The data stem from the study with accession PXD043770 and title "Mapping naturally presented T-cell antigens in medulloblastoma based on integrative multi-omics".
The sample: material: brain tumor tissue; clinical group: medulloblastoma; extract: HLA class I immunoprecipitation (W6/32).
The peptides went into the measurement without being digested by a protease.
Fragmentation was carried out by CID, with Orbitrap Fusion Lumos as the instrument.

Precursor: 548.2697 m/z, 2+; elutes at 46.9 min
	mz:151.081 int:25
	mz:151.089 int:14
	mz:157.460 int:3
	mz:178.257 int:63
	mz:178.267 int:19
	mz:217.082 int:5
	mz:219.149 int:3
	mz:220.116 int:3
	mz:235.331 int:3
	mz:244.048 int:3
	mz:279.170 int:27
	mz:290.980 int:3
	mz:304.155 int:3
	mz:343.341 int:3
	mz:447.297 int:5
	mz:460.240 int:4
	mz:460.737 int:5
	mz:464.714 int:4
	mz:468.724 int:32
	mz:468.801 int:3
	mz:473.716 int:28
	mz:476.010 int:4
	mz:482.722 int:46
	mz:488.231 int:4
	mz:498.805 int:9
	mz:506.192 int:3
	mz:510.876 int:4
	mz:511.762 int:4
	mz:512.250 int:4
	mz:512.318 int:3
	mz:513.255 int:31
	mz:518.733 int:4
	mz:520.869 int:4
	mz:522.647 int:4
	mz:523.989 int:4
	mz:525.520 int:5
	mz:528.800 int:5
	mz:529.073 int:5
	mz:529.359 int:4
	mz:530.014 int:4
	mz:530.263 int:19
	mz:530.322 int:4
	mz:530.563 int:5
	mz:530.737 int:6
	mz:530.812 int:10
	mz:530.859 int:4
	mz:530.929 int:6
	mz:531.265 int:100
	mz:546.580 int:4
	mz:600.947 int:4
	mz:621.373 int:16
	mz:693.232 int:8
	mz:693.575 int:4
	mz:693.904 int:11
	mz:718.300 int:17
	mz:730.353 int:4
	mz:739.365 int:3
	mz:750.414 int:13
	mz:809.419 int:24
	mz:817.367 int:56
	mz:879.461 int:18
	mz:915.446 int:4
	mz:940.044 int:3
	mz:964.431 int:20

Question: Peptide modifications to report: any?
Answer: Nope.

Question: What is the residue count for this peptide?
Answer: Peptide length = 9 residues.

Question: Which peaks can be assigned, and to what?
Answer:
b2	217.08
y2	279.17
b8-H2O^2	473.72
b8^2	482.72
y5	621.37
b6	718.30
y6	750.41
b7	817.37
y7	879.46
b8	964.43

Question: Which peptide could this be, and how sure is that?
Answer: TDEESRVFL
Certainty: very high
Also possible: nothing close

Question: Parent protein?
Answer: Bcl-2-associated transcription factor 1 (BCLAF1, Q9NYF8), residues 341 to 349.

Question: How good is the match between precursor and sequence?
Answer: The calculated m/z comes out at 548.2695, for an error of +0.4 ppm.

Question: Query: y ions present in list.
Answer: y2, y5, y6 and y7.

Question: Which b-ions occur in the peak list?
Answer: b2, b6, b7 and b8.